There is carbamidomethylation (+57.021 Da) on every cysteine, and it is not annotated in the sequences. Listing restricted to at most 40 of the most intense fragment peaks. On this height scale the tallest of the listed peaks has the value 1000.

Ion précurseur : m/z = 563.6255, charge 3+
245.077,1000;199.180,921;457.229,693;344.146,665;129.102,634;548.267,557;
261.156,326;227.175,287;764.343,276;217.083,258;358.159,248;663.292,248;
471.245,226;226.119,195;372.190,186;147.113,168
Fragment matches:
mz,ion
147.113,y1 +K
261.156,y2 +N
548.267,y5 +GTE
663.292,y6 +D
764.343,y7 +T
227.175,b2 +II
471.245,b4 +DE
129.102,y1-18
372.190,y3-18
199.180,a2
217.083,internal TD
245.077,internal DE
344.146,internal DEV
358.159,internal IDE
457.229,internal IDEV
Candidate: IIDEVLIETDGTENK, 99%
Molecular formula: C72H121N17O29
Monoisotopic mass: 1687.8516 Da
Precursor mass error: +1.8 ppm
Backbone bonds with an ion: 7 of 14
Neutral mass: 1687.855 Da
Residues whose order the peaks leave open: D3-E4, V5-E8, G11-E13

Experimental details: Sample organism: Microbacterium sp. LEw-1055. Conditions of this sample: strain: Viu22. The protease here was trypsin. Measured on Q Exactive HF.